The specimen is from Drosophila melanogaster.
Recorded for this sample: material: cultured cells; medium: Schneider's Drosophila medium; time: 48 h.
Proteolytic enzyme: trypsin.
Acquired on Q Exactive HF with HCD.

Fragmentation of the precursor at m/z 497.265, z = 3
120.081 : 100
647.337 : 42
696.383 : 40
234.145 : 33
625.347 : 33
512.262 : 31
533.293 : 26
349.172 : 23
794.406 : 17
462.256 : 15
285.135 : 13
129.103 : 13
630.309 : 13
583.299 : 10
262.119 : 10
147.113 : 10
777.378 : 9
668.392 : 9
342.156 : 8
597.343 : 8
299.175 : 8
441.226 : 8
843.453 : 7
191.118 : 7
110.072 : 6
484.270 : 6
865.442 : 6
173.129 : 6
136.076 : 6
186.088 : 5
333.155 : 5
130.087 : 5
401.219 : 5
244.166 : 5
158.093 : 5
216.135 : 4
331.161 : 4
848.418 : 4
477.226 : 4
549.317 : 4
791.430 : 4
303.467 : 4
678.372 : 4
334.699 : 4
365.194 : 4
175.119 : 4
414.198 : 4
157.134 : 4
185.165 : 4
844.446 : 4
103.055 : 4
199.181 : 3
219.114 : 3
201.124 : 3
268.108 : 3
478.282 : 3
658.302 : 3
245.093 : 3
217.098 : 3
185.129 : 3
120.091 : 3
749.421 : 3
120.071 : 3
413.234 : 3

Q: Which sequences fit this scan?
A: FHGVALAFNALDSK
Confidence: confident

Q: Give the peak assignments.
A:
147.113	y1+
234.145	y2+
349.172	y3+
462.256	y4+
533.293	y5+
647.337	y6+
794.406	y7+
865.442	y8+
285.135	b2+
342.156	b3+
441.226	b4+
512.262	b5+
625.347	b6+
696.383	b7+
843.453	b8+
129.103	y1-H2O+
130.087	y1-NH3+
216.135	y2-H2O+
331.161	y3-H2O+
630.309	y6-NH3+
777.378	y7-NH3+
848.418	y8-NH3+
678.372	b7-H2O+
484.270	a5+
668.392	a7+
157.134	int. AL-CO
158.093	int. NA-CO
185.129	int. AL
186.088	int. NA
191.118	int. AF-CO
219.114	int. AF
262.119	int. FN
333.155	int. AFN
365.194	int. HGVA
414.198	int. NALD
110.072	immonium H
120.081	immonium F

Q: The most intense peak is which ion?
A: Ion immonium F is the peak at m/z 120.081: the immonium ion of phenylalanine.